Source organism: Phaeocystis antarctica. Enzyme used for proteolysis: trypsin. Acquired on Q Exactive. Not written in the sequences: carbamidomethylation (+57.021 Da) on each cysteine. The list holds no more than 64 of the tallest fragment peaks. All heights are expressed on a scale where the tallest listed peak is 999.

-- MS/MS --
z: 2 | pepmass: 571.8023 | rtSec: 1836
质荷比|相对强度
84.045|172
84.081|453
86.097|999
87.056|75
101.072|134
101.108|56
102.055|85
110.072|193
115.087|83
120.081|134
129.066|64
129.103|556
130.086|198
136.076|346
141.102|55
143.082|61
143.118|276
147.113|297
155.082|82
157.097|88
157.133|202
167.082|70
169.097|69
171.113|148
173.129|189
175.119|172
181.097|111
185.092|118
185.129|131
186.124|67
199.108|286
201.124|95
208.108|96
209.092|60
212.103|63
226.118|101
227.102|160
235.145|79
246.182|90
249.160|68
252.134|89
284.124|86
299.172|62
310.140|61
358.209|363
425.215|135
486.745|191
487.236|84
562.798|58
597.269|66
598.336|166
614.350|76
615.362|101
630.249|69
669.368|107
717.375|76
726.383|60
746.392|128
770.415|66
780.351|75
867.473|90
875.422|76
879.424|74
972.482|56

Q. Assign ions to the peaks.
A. {"147.113": "y(1) +K", "358.209": "y(3) +PN", "746.392": "y(7)", "875.422": "y(8) +E", "972.482": "y(9) +P", "486.745": "y(9)++", "171.113": "b(2) +AV", "129.103": "y(1)-H2O", "130.086": "y(1)-NH3", "143.118": "a(2)", "562.798": "p-H2O++", "84.045": "E-H2O immonium", "84.081": "K-NH3 immonium", "87.056": "N immonium", "101.108": "K immonium", "102.055": "E immonium"}

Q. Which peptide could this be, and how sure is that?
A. AVPEGMTVPNK (probable)

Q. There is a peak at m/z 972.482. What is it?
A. The peak at m/z 972.482 comes from y(9), that is, the last 9 residues (PEGMTVPNK), charge 1+.

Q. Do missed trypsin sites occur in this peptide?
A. Missed cleavages: none.